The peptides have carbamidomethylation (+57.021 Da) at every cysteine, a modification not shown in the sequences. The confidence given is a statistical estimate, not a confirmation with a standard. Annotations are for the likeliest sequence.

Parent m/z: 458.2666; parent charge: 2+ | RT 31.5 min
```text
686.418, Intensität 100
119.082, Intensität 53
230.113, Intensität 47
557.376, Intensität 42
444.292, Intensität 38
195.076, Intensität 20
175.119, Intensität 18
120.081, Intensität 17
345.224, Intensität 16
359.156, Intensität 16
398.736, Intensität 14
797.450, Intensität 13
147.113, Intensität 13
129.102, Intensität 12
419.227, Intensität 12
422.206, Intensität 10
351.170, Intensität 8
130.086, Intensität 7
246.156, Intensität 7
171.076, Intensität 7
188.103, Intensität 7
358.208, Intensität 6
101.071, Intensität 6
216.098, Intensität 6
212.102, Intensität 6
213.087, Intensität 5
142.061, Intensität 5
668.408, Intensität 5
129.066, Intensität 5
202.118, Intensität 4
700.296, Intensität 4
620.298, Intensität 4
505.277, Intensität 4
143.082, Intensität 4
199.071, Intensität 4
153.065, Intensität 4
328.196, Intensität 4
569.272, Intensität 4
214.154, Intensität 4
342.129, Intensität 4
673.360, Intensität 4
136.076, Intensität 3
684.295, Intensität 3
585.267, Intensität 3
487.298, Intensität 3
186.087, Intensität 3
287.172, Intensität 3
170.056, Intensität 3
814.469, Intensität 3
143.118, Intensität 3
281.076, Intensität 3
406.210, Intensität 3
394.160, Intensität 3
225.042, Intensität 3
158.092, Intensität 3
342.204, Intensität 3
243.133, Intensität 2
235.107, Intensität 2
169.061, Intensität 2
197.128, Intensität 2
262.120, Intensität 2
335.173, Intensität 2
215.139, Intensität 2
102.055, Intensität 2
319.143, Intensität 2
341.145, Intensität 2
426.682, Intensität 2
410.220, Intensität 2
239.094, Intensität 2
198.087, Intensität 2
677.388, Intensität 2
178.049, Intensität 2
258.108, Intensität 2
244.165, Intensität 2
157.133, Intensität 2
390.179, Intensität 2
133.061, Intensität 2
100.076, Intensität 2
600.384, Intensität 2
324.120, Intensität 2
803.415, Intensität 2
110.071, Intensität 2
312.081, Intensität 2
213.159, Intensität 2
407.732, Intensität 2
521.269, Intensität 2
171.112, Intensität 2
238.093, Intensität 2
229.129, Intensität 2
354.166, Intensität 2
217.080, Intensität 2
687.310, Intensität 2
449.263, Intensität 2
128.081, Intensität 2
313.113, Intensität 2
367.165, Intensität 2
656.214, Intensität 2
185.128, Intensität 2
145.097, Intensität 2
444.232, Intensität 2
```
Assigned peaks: 175.119: y1 +R; 246.156: y2 +A; 345.224: y3 +V; 444.292: y4 +V; 557.376: y5 +I; 686.418: y6 +E; 814.469: y7 +Q; 230.113: b2 +TQ; 359.156: b3 +E; 158.092: y1-NH3; 229.129: y2-NH3; 328.196: y3-NH3; 668.408: y6-H2O; 797.450: y7-NH3; 398.736: y7-H2O^2; 212.102: b2-H2O; 213.087: b2-NH3; 341.145: b3-H2O; 342.129: b3-NH3; 202.118: a2; 449.263: precursor-H2O^2; 143.118: internal VA-CO; 171.112: internal VA; 213.159: internal IV; 215.139: internal EI-CO; 243.133: internal EI; 258.108: internal QE; 342.204: internal EIV; 101.071: imm. Q; 102.055: imm. E
Leading candidate: TQEIVVAR
Assignment confidence: 0.99
Other contenders: nothing close
PTMs: none | Monoisotopic mass: 914.5185 Da | Error: +0.1 ppm | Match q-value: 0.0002 | Protein: DNA damage-binding protein 1 (AXG93_1838s1280, A0A176WEZ4) | Residues: 27-34 | Organism: Marchantia polymorpha | Precursor neutral mass: 914.519 Da | Residues whose order the peaks leave open: none

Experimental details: Organism: Marchantia polymorpha. Sample conditions: run type: fraction series; material: thallus with rhizoids; pooled conditions: Tak-1, Tak-2, Mpfer-1, Mpmri-1; extract: strong cation exchange fractionation; fraction: SCX fraction 5. The digesting enzyme was trypsin. Precursors were fragmented using HCD; instrument: Q Exactive Plus.